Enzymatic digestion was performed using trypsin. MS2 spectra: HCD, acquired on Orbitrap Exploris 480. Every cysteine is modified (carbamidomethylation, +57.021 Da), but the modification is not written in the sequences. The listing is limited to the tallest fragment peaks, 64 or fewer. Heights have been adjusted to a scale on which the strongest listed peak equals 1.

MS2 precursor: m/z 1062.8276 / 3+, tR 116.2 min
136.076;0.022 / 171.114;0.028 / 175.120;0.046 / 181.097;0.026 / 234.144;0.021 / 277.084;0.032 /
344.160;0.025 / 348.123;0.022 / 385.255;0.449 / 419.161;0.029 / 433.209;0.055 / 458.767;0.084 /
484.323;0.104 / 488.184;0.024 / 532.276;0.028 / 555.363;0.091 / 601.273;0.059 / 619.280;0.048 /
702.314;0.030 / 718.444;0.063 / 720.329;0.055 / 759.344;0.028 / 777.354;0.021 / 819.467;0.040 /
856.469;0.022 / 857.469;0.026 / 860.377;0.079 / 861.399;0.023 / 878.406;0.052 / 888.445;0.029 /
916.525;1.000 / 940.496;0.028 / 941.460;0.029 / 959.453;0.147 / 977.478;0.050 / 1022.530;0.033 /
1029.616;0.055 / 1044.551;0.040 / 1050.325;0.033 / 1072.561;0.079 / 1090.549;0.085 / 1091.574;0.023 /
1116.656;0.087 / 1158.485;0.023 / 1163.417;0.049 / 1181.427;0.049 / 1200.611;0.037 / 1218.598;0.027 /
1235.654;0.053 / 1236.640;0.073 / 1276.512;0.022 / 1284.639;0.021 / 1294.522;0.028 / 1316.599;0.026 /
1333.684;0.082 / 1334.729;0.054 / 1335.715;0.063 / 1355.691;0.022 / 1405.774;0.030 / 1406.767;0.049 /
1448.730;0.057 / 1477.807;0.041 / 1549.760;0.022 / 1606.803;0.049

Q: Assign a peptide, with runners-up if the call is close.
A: AAM(+15.99)ESLTGTVIGADSCGTDGCSIPTYAVPLR
Probability correct: 0.99
Other contenders: none

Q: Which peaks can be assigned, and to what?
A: 175.120 [y1] | 385.255 [y3] | 484.323 [y4] | 555.363 [y5] | 819.467 [y7] | 916.525 [y8] | 458.767 [y8++] | 1029.616 [y9] | 1116.656 [y10] | 1333.684 [y12] | 1448.730 [y13] | 1549.760 [y14] | 1606.803 [y15] | 419.161 [b4] | 619.280 [b6] | 720.329 [b7] | 777.354 [b8] | 878.406 [b9] | 977.478 [b10] | 1090.549 [b11] | 1218.598 [b13] | 488.184 [b5-H2O] | 601.273 [b6-H2O] | 702.314 [b7-H2O] | 759.344 [b8-H2O] | 860.377 [b9-H2O] | 959.453 [b10-H2O] | 1200.611 [b13-H2O] | 171.114 [IG internal] | 277.084 [M(+15.99)E internal] | 348.123 [AM(+15.99)E internal] | 433.209 [PTYA internal] | 532.276 [PTYAV internal] | 136.076 [immonium Y]

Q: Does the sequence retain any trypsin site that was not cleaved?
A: No missed sites.